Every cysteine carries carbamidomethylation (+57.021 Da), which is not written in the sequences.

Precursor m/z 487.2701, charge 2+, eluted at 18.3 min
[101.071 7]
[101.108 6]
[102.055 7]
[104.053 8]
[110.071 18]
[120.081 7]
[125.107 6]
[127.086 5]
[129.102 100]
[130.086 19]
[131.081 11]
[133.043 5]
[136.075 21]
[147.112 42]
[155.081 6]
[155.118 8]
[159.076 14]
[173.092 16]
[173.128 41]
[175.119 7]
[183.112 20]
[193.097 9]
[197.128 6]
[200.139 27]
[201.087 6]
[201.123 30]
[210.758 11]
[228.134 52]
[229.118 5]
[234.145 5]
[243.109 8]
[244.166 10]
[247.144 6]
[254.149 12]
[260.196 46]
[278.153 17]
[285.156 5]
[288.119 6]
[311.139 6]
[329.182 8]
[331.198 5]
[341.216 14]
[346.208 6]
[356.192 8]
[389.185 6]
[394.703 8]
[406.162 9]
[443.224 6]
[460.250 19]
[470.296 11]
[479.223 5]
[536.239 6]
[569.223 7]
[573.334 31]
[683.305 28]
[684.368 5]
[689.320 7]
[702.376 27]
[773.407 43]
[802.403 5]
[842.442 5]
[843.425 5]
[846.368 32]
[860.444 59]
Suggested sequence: LSAELNQAK
Confidence in the match: confident
Theoretical neutral mass: 972.5240 Da
Matched intensity: 54%
Bond coverage: 7 of 8
Neutral mass: 972.526 Da
Stretches of unproven order: Q7-A8
Matched peaks: Q immonium at 101.071; K immonium at 101.108; E immonium at 102.055; y1-H2O at 129.102; y1-NH3 at 130.086; y1 at 147.112; a2 at 173.128; b2-H2O at 183.112; y2-H2O at 200.139; b2 at 201.123; a3 at 244.166; b3-H2O at 254.149; internal SAE at 288.119; y3-NH3 at 329.182; y3 at 346.208; internal LNQ at 356.192; y4-NH3 at 443.224; y4 at 460.250; y5 at 573.334; y6-H2O at 684.368; y6 at 702.376; y7 at 773.407; y8-H2O at 842.442; y8-NH3 at 843.425; y8 at 860.444

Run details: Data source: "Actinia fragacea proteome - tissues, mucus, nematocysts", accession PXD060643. organism=Actinia fragacea. The sample: extract: SDT buffer protein extract, trypsin digest. Digested with trypsin. What were the spectra measured on? Q Exactive HF.